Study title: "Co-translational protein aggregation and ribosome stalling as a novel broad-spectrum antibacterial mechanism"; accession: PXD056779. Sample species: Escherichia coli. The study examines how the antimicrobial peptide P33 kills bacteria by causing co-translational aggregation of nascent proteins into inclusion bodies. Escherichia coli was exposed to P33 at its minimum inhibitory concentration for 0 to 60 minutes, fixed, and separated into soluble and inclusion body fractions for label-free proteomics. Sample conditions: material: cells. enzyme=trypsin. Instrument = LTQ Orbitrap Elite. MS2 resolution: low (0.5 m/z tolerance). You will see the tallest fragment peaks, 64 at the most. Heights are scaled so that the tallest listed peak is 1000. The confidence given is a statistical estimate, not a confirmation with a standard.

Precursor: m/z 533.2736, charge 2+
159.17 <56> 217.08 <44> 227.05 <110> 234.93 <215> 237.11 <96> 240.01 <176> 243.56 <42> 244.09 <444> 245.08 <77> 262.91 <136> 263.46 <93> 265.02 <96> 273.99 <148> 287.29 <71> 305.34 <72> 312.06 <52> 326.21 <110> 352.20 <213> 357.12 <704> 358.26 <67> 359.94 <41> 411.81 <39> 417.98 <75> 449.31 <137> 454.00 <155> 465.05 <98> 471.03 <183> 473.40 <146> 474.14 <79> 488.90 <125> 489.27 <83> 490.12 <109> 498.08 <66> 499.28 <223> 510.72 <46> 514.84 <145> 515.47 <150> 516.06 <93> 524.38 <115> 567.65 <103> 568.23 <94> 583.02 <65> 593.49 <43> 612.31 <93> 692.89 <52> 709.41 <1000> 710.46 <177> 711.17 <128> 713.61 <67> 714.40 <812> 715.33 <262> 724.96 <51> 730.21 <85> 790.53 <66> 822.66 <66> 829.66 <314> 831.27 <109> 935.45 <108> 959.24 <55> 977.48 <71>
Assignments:
237.11 y2
352.20 y3
499.28 y4
612.31 y5
709.41 y6
244.09 b2
357.12 b3
714.40 b6
524.38 precursor-H2O^2
159.17 immonium W
358.26 b3 M+1
710.46 y6 M+1
715.33 b6 M+1
Suggested sequence: GWLPLFDFA, probability 99%
Mods: none; Precursor mass error: -0.4 ppm; Matched intensity: 48%; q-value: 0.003; Protein: Aspartate aminotransferase (aspC, P00509); Location: 205-213; Precursor neutral mass: 1064.533 Da; Termini: one end was not made by the enzyme; Residues whose order the peaks leave open: G1-W2, F8-A9